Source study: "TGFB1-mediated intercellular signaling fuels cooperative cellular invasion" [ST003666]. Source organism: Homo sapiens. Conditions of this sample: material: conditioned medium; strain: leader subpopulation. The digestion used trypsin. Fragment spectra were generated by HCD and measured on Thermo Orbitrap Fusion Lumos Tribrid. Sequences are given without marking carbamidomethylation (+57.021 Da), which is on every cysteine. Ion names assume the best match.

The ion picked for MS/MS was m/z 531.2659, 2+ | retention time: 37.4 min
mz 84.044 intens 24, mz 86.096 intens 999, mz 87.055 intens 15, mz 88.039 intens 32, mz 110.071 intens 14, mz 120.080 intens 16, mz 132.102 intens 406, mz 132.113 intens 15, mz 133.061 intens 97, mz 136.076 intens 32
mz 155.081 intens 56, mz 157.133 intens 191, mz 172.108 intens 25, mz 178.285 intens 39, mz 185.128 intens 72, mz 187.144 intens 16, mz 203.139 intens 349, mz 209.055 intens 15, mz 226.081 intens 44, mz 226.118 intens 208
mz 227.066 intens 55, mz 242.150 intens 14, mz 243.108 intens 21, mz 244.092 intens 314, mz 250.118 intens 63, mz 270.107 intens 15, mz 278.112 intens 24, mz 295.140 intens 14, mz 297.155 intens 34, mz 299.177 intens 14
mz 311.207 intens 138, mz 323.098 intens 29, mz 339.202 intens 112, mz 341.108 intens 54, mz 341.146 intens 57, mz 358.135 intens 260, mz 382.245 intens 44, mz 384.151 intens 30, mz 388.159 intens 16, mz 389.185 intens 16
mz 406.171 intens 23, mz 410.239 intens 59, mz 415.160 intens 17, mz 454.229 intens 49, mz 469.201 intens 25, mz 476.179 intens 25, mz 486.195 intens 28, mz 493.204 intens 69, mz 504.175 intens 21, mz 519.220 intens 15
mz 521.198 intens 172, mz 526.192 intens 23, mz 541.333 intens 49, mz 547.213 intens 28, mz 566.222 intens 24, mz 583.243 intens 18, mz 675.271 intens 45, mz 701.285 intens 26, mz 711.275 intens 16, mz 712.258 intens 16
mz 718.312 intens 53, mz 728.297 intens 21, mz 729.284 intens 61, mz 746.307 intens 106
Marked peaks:
* 132.102 = y1
* 203.139 = y2
* 541.333 = y6
* 244.092 = b2
* 358.135 = b3
* 521.198 = b4
* 675.271 = b6
* 746.307 = b7
* 185.128 = y2-H2O
* 226.081 = b2-H2O
* 227.066 = b2-NH3
* 341.108 = b3-NH3
* 504.175 = b4-NH3
* 728.297 = b7-H2O
* 729.284 = b7-NH3
* 88.039 = a1
* 493.204 = a4
* 718.312 = a7
* 155.081 = internal-PG
* 226.118 = internal-PGA
* 242.150 = internal-GAI
* 243.108 = internal-QN
* 250.118 = internal-NY-CO
* 278.112 = internal-NY
* 339.202 = internal-PGAI
* 406.171 = internal-QNY
* 410.239 = internal-PGAIA
* 84.044 = immonium Q-NH3
* 86.096 = immonium L/I
* 87.055 = immonium N
* 136.076 = immonium Y
Peptide call: DQNYPGAIAI - 0.99
Elemental formula: C47H72N12O16; Monoisotopic mass: 1060.5189 Da; Error: -1.6 ppm; Explained intensity: 77%; Backbone bonds with an ion: 7 of 9; Protein: Protease 1 (P15636); Measured neutral mass: 1060.517 Da; Cleavage: one end was not made by the enzyme